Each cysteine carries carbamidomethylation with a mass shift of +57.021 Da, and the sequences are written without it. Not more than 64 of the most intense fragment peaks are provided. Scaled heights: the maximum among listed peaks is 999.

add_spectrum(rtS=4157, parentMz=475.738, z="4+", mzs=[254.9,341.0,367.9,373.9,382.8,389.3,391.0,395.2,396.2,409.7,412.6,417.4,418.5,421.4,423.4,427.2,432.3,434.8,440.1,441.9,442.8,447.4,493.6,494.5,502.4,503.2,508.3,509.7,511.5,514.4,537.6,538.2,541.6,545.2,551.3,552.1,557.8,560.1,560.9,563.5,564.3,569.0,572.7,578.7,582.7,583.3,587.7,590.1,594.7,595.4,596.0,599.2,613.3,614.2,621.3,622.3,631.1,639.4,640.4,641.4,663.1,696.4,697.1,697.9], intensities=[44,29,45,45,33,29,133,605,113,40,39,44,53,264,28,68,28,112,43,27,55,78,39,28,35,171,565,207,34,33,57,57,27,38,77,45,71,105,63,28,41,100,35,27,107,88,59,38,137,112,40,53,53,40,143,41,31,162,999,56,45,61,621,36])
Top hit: DPRAGRYMATCLLYRG 99%
Elemental formula: C81H130N26O23S2
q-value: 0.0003
Species: Schizosaccharomyces pombe
Residues the ladder does not order: D1-A9, Y14-G16
Interpreted peaks: 395.2 (y3) | 396.2 (y3 isotope) | 508.3 (y4) | 509.7 (b9++) | 560.1 (b10++) | 621.3 (y5) | 622.3 (y5 isotope) | 640.4 (b11++) | 697.1 (b12++)

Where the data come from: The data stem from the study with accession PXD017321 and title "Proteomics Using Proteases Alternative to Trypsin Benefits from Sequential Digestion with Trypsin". The sample analysed here came from Schizosaccharomyces pombe OY26. Sample details: strain: oy26; material: whole cell lysate; extract: in-gel digest with AspN. Digestion protease: Asp-N. Fragmentation was carried out by CID, with LTQ Orbitrap Elite as the instrument. The fragment scans are low resolution (about ±0.5 m/z).